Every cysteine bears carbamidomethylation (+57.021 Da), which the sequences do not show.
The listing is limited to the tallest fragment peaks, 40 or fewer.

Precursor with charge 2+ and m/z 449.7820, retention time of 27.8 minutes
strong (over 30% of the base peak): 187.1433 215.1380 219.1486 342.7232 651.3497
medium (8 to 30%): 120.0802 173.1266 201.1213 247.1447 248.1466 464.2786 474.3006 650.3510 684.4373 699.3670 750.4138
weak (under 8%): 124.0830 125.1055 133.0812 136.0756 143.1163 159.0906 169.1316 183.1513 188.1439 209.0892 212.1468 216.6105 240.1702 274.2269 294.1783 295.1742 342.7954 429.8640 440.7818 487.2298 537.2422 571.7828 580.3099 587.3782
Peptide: LTPRRQK (prob. 45%); alternatively anything else (prob. 55%)
Annotation:
187.1433 → a2
215.1380 → b2
294.1783 → b3-H2O
342.7232 → y5++
440.7818 → precursor-H2O++
587.3782 → y4
684.4373 → y5

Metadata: Species: Homo sapiens. Sample details: strain: HepaRG; material: differentiated HepaRG cells. Cleavage enzyme: trypsin. MS/MS acquired on 6550 iFunnel Q-TOF LC/MS.